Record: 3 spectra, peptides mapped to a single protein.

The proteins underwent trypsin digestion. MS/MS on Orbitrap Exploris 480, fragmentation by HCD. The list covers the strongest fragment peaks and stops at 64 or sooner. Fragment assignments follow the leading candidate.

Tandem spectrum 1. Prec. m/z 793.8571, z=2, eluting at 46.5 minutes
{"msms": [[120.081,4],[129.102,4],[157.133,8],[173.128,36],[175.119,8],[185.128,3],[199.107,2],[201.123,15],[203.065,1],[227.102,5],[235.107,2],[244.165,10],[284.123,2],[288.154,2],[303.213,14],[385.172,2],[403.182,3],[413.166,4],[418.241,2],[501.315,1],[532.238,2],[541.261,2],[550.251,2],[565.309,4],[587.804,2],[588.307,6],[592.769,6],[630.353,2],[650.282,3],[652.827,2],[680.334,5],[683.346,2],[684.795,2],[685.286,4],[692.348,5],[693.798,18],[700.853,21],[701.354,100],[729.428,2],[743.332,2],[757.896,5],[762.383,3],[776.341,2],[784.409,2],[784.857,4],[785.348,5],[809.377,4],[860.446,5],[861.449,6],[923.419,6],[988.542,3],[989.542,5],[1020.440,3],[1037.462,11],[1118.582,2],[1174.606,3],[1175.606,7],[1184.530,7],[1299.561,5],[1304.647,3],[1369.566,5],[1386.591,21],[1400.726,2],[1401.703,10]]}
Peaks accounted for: a2 = 173.128; y11 = 1386.591; y11++ = 693.798; b2 = 201.123; y2 = 303.213; y8 = 1037.462; y1 = 175.119; y9 = 1184.530; y7 = 923.419; y9++ = 592.769; prec-NH3++ = 785.348; y11-NH3 = 1369.566; y10 = 1299.561; y5 = 680.334; immonium F = 120.081; prec-H2O++ = 784.857; y6 = 809.377; y4 = 565.309; y11-NH3++ = 685.286; b4 = 403.182; y8-NH3 = 1020.440; y10++ = 650.282; b3 = 288.154; b4-H2O = 385.172; y12++ = 743.332; b5-H2O = 532.238; b5 = 550.251; y11-H2O++ = 684.795; y3 = 418.241; internal SD = 203.065
Suggested sequence: TVSDFNNEDFDKR (prob. 99%)
Further peaks fit a co-eluting peptide: ALPEGEKTEENVLR [z=2] - b2 = 185.128; y4 = 501.315; y5 = 630.353; y7 = 860.446; y8 = 988.542; y10 = 1174.606

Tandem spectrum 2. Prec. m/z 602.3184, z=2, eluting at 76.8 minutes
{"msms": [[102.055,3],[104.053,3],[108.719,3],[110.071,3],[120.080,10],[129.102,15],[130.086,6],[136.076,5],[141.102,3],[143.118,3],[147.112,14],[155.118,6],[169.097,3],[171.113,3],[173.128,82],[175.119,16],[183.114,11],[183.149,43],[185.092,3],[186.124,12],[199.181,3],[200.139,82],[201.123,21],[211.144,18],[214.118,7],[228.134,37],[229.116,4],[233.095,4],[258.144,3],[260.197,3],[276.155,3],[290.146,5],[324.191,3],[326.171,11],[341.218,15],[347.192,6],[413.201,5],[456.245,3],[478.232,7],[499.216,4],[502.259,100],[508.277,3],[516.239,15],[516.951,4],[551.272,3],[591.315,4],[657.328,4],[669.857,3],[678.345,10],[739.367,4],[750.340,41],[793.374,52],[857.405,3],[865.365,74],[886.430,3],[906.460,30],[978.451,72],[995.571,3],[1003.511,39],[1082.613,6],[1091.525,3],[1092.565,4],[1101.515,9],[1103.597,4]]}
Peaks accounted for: y9++ = 502.259; a2 = 173.128; y7 = 793.374; internal LP-CO = 183.149; y9 = 1003.511; y8 = 906.460; b2 = 201.123; internal LP = 211.144; y1-H2O = 129.102; y1 = 147.112; internal PLD = 326.171; b2-H2O = 183.114; y6 = 678.345; y4 = 478.232; y1-NH3 = 130.086; y3 = 347.192; internal PLDS = 413.201; internal LD = 229.116; y5 = 591.315; internal PLDSIM = 657.328; y2 = 276.155; immonium E = 102.055; immonium M = 104.053; y2-H2O = 258.144; b5-H2O = 508.277
Suggested sequence: SLPLDSIMAEK (prob. 99%)
Further peaks fit a co-eluting peptide: NLLDFSPEDR [z=2] - y1 = 175.119; b2 = 228.134; y2 = 290.146; b3 = 341.218; b4 = 456.245; y4 = 516.239; y6 = 750.340; y7 = 865.365; y8 = 978.451

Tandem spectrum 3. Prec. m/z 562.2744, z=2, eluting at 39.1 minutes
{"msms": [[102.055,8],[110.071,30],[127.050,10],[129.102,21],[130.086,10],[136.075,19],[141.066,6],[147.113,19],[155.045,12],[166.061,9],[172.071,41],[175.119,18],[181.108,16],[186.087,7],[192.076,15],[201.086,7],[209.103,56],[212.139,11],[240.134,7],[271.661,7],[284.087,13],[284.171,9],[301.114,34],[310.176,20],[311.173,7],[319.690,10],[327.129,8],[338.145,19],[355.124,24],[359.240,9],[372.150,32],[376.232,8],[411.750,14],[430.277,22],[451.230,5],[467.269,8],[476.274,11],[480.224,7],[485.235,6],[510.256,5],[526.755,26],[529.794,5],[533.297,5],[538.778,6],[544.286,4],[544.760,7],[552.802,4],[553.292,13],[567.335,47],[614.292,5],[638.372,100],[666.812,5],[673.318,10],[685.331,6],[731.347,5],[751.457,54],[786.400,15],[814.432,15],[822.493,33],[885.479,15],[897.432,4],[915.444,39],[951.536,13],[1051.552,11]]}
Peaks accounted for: b2 = 209.103; y7 = 915.444; immonium H = 110.071; y8++ = 526.755; y1-H2O = 129.102; y2 = 310.176; immonium Y = 136.075; y1 = 147.113; b3 = 338.145; a2 = 181.108; y6 = 786.400; y5 = 673.318; y1-NH3 = 130.086; immonium E = 102.055; b6 = 685.331; b4 = 451.230; y4 = 510.256; b5 = 614.292; y7-H2O = 897.432
Suggested sequence: AHEIYAEYK (prob. 99%)
Further peaks fit a co-eluting peptide: GNEAIAHAAIR [z=2] - b2 = 172.071; y1 = 175.119; b3 = 301.114; y3 = 359.240; b4 = 372.150; y4 = 430.277; b5 = 485.235; y5 = 567.335; y6 = 638.372; y7 = 751.457; y8 = 822.493; y9 = 951.536

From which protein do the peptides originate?
site-specific DNA-methyltransferase (adenine-specific) (GKD59_09700, A0A6I2MVL8, Parabacteroides distasonis).

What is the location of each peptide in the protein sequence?
TVSDFNNEDFDKR (305-317), SLPLDSIMAEK (415-425), AHEIYAEYK (723-731).

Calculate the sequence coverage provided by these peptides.
The coverage comes to 33 of 1225 residues, or 3%.